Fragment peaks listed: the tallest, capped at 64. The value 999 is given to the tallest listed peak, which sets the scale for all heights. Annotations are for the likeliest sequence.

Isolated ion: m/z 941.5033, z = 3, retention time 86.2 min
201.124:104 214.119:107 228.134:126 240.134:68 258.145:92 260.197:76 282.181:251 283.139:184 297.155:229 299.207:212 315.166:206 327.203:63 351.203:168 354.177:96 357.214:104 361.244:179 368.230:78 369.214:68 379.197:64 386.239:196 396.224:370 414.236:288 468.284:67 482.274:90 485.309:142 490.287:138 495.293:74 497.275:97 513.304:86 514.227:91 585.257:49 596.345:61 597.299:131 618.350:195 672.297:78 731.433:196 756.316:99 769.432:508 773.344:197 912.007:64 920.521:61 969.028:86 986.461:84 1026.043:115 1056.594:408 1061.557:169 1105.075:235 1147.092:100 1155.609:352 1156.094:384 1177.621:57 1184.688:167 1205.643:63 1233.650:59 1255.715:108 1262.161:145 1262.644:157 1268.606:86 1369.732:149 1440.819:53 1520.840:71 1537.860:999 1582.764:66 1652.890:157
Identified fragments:
* 260.197 = y2 +IK
* 361.244 = y3 +T
* 490.287 = y4 +E
* 618.350 = y5 +Q
* 731.433 = y6 +L
* 1056.594 = y9 +DPI
* 1184.688 = y10 +K
* 1255.715 = y11 +A
* 1440.819 = y13 +AN
* 1537.860 = y14 +P
* 769.432 = y14(2+)
* 1652.890 = y15 +D
* 912.007 = y17(2+) +GL
* 969.028 = y18(2+) +N
* 1026.043 = y19(2+) +N
* 1061.557 = y20(2+) +A
* 1105.075 = y21(2+) +S
* 1155.609 = y22(2+) +T
* 1233.650 = y24(2+) +GV
* 1262.161 = y25(2+) +G
* 357.214 = b4
* 414.236 = b5 +G
* 513.304 = b6 +V
* 1520.840 = y14-NH3
* 1147.092 = y22-NH3(2+)
* 282.181 = b3-H2O
* 396.224 = b5-H2O
* 495.293 = b6-H2O
* 596.345 = b7-H2O
* 1268.606 = b14-NH3
* 386.239 = a5
* 485.309 = a6
* 201.124 = internal SL
* 214.119 = internal GGV
* 228.134 = internal LGG
* 240.134 = internal SLG-H2O
* 258.145 = internal SLG
* 283.139 = internal PAN
* 315.166 = internal AKD
* 327.203 = internal LGGV
* 354.177 = internal PANA
* 482.274 = internal PANAK
* 597.299 = internal PANAKD
Peptide: VSLGGVTSANNGLDPANAKDPILQETIK (almost certain)
PTMs: none
Molecular formula: C121H204N34O43
Calculated mass: 2821.4822 Da
Precursor error: +2.1 ppm
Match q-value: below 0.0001

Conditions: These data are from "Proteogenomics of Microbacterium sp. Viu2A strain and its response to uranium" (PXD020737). Biological source: Microbacterium sp. The sample: strain: Viu2A. Digestion protease: trypsin. Instrument of acquisition: Q Exactive HF.